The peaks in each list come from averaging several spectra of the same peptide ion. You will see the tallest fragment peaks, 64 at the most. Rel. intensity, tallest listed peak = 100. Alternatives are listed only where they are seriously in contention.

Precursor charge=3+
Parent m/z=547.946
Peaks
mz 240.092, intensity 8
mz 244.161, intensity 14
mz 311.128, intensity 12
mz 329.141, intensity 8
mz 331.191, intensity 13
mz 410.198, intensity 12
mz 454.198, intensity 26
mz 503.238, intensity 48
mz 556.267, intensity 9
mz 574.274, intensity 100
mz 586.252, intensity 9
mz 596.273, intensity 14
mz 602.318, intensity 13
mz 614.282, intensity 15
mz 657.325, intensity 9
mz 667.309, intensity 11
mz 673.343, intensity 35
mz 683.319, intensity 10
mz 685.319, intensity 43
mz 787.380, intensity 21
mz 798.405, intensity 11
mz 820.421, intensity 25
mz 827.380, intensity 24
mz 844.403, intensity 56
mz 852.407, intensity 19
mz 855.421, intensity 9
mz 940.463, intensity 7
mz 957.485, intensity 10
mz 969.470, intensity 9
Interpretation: EQAVWALGNVAGDSPK
Posterior probability: 99%
Modified residues: none; Monoisotopic mass: 1640.8158 Da; Backbone bonds with an ion: 10 of 15; Residues the ladder does not order: E1-A3, V4-W5, G12-D13, P15-K16
Annotation: 240.092 [b2-18] | 244.161 [y2] | 311.128 [b3-18] | 329.141 [b3] | 331.191 [y3] | 410.198 [b4-18] | 503.238 [y5] | 556.267 [y6-18] | 574.274 [y6] | 596.273 [b5-18] | 614.282 [b5] | 657.325 [a6] | 667.309 [b6-18] | 673.343 [y7] | 685.319 [b6] | 787.380 [y8] | 798.405 [b7] | 827.380 [y9-17] | 844.403 [y9] | 855.421 [b8] | 940.463 [y10-17] | 957.485 [y10] | 969.470 [b9]

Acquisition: The sample under study is from Zea mays. Dissociation method: CID.